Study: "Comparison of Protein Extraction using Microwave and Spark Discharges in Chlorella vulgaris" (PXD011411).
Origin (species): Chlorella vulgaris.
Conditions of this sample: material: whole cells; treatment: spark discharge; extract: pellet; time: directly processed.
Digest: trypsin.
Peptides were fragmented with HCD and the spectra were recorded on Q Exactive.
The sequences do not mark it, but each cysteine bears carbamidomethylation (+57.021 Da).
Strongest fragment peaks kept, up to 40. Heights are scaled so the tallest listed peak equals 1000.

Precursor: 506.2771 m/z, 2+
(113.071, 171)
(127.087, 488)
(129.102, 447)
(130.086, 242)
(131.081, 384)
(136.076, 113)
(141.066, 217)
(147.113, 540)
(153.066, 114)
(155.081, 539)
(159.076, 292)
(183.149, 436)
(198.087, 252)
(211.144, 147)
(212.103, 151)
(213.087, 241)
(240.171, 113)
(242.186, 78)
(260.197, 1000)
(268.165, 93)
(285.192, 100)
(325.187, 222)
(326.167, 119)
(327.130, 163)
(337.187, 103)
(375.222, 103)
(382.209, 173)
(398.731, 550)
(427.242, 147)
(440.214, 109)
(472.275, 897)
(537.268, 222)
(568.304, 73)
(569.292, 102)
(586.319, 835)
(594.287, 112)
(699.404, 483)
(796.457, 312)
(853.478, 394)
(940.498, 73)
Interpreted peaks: y1 at 147.113, y2 at 260.197, y3 at 375.222, y4 at 472.275, y5 at 586.319, y6 at 699.404, y7 at 796.457, y7++ at 398.731, y8 at 853.478, y8++ at 427.242, b2 at 159.076, y1-H2O at 129.102, y1-NH3 at 130.086, y2-H2O at 242.186, y5-H2O at 568.304, y5-NH3 at 569.292, b2-H2O at 141.066, b3-H2O at 198.087, a2 at 131.081, int(GP-CO) at 127.087, int(GP) at 155.081, int(PI-CO) at 183.149, int(PI) at 211.144, int(NP) at 212.103, int(PD) at 213.087, int(GPI) at 268.165, int(PIN) at 325.187, int(NPD) at 327.130, int(GPIN) at 382.209, int(INPD) at 440.214, int(PINPD) at 537.268
First choice: ASGPINPDIK
Estimated probability: 0.99
Error: -0.0 ppm; Intensity explained: 91%; Backbone bonds with an ion: 8 of 9; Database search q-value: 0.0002; Species: Chlorella vulgaris; Precursor neutral mass: 1010.540 Da